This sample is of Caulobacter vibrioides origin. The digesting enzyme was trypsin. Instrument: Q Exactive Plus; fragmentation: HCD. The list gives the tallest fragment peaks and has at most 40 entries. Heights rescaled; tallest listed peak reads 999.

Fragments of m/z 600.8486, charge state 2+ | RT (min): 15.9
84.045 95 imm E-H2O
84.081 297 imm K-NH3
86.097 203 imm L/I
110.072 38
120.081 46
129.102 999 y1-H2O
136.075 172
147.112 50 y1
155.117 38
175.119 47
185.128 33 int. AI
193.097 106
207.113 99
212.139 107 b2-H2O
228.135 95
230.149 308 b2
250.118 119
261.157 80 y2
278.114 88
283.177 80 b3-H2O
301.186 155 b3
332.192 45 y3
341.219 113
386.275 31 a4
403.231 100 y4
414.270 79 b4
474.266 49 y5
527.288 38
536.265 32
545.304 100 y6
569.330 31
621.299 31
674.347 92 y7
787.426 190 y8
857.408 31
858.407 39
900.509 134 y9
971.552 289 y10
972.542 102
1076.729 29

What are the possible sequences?
TKAIIEAAAANK, secure

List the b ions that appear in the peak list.
b2, b3 and b4.

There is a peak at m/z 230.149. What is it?
The ion b2 gives the peak at m/z 230.149; it corresponds to the first 2 residues (TK), charge 1+.

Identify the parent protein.
Zinc metalloprotease (CCNA_03619, A0A0H3CCN8), residues 115 to 126.

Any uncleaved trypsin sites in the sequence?
1 found, after K2.